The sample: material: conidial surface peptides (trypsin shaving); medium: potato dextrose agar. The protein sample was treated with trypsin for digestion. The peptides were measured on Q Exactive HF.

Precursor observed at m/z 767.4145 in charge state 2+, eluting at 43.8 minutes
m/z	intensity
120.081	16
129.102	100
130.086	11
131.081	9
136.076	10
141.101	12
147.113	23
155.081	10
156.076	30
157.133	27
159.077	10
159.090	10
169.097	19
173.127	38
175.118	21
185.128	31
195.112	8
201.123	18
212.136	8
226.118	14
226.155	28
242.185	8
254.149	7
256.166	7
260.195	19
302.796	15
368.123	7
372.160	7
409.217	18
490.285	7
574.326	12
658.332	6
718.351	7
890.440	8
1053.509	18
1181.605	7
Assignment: ALAPKYEEAATELK
ID confidence: 99%
Modifications: none
Calculated mass: 1532.8086 Da
Precursor error: +3.8 ppm
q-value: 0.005
Measured neutral mass: 1532.814 Da
Fragment assignments: 129.102: y1-H2O, 185.128: b2, 157.133: a2, 147.113: y1, 260.195: y2, 1053.509: y9, 130.086: y1-NH3, 136.076: Imm-Y, 890.440: y8, 242.185: y2-H2O, 1181.605: y10, 256.166: b3, 490.285: y4